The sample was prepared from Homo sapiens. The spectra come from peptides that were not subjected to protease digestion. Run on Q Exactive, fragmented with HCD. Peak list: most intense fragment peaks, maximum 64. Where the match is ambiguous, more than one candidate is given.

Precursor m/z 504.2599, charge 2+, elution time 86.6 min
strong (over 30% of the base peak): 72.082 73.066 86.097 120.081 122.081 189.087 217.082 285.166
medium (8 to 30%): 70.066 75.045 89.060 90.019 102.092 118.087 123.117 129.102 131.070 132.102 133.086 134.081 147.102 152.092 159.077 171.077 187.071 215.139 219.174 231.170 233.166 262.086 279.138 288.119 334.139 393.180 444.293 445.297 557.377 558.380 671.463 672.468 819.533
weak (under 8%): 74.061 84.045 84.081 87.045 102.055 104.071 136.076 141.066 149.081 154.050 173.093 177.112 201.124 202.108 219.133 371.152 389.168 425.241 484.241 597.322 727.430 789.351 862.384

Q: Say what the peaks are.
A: {"86.097": "immonium L/I", "217.082": "b(2)", "189.087": "a(2)", "132.102": "y(1)", "279.138": "y(2)", "393.180": "y(3)", "215.139": "y(2)-CH4SO", "288.119": "b(3)", "484.241": "b(5)-H2O", "74.061": "immonium T", "371.152": "b(4)-H2O", "102.055": "immonium E", "727.430": "y(7)-CH4SO", "597.322": "b(6)-H2O", "389.168": "b(4)", "84.045": "immonium E-H2O"}

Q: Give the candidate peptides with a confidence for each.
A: SEATLLNM[Oxidation]L
Confidence in the match: confident
Not ruled out: n/a

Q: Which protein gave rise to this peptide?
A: Putative ribosomal protein uL10-like (RPLP0P6, Q8NHW5), residues 170 to 178; number of other genes with the same peptide: 1.

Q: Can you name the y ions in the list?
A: y1, y2 and y3.